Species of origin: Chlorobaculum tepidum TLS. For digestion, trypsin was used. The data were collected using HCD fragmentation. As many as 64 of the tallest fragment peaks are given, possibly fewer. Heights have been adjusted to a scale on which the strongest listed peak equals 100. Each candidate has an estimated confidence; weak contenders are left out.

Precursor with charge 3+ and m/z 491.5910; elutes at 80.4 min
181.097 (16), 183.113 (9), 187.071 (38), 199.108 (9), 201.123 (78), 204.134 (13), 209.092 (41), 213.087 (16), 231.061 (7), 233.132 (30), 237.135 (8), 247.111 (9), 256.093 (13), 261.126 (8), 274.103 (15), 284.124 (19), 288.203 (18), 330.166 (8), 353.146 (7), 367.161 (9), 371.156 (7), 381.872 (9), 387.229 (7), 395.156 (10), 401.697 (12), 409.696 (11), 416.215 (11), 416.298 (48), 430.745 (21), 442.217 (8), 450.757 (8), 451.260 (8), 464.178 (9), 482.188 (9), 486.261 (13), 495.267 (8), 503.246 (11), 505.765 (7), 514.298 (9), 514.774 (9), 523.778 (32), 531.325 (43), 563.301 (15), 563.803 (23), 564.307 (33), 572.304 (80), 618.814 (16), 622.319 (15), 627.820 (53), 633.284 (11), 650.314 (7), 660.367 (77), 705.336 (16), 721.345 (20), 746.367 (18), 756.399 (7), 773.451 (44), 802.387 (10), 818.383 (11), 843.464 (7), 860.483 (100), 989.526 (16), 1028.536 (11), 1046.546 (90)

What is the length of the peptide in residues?
The peptide is 13 residues long.

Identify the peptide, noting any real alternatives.
TVEPGESLEDKIR, 99%

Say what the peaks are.
mz,ion
860.483,y7
1046.546,y9
572.304,y10 2+
201.123,b2
660.367,y5
627.820,y11-H2O 2+
416.298,y3
773.451,y6
531.325,y4
187.071,internal-GE
523.778,y9 2+
430.745,y7 2+
284.124,internal-EPG
288.203,y2
989.526,y8
563.301,y10-H2O 2+
274.103,internal-GES
256.093,internal-GES-H2O
486.261,y8-H2O 2+
1028.536,y9-H2O
514.298,y4-NH3
183.113,b2-H2O
381.872,y10 3+
514.774,y9-H2O 2+
330.166,b3
495.267,y8 2+
387.229,y6 2+
843.464,y7-NH3
371.156,internal-PGES